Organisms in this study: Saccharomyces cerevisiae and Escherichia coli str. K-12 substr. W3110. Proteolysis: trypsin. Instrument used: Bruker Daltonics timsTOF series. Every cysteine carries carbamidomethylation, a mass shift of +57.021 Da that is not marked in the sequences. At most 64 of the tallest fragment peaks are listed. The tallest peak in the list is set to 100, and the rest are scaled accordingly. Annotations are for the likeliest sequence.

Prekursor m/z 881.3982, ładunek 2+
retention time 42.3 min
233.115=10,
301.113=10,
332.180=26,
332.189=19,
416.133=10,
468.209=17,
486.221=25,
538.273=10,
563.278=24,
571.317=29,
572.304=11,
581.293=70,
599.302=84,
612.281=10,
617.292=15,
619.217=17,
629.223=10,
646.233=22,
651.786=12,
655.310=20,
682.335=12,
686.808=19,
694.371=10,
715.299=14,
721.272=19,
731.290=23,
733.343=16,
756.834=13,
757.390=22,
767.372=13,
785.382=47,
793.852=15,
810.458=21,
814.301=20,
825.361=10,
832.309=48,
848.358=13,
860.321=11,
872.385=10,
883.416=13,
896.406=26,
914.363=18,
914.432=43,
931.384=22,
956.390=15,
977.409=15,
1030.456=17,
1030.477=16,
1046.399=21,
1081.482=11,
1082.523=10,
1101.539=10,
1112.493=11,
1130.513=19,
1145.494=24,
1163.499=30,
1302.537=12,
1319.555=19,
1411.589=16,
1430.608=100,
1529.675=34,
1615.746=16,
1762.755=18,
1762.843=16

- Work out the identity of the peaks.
  233.115: y2 | 332.180: y3 | 733.343: y7 | 848.358: y8 | 977.409: y9 | 1163.499: y10 | 486.221: b5 | 599.302: b6 | 785.382: b7 | 914.432: b8 | 1130.513: b10 | 1302.537: b12 | 1430.608: b13 | 1529.675: b14 | 1145.494: y10-H2O | 468.209: b5-H2O | 581.293: b6-H2O | 767.372: b7-H2O | 896.406: b8-H2O | 1112.493: b10-H2O | 757.390: a7 | 872.385: p-H2O^2 | 301.113: DGQ internal | 655.310: PEIWE internal

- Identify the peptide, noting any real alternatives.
  TTGPEIWEDTDGQVDV - high

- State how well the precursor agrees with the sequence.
  The mass error is +4.4 ppm, as the calculated m/z is 881.3943.

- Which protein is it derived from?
  Cysteine synthase A (cysK, P0ABK6, Escherichia coli), residues 156 to 171.

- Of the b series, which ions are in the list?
  b5, b6, b7, b8, b10, b12, b13 and b14.